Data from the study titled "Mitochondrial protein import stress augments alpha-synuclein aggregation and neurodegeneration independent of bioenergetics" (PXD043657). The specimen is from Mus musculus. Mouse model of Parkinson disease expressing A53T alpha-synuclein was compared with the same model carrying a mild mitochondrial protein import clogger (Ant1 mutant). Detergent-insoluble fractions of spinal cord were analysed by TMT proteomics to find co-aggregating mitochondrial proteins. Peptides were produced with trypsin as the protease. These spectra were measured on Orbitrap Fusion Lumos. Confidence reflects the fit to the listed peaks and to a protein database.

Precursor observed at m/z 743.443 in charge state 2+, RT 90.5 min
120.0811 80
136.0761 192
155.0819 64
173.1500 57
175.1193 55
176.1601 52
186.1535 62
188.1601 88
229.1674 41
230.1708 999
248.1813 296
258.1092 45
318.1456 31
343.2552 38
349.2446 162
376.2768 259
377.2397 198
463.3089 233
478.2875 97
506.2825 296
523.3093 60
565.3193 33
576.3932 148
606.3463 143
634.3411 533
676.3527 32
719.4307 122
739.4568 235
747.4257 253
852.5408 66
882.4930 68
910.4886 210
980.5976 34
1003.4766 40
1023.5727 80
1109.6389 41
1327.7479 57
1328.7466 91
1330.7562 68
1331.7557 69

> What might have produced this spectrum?
1. [TMT6plex]-FEQIYLSK[TMT6plex] (99%)

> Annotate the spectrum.
m/z 230.1708: whole tag
m/z 634.3411: b3
m/z 506.2825: b2
m/z 376.2768: y1
m/z 747.4257: b4
m/z 739.4568: y4
m/z 463.3089: y2
m/z 910.4886: b5
m/z 377.2397: b1
m/z 136.0761: imm Y
m/z 349.2446: a1
m/z 576.3932: y3
m/z 606.3463: a3
m/z 719.4307: a4
m/z 478.2875: a2
m/z 1023.5727: b6
m/z 120.0811: imm F
m/z 882.4930: a5
m/z 852.5408: y5
m/z 258.1092: int(EQ)
m/z 1109.6389: y7
m/z 980.5976: y6

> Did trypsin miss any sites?
Missed cleavages: none.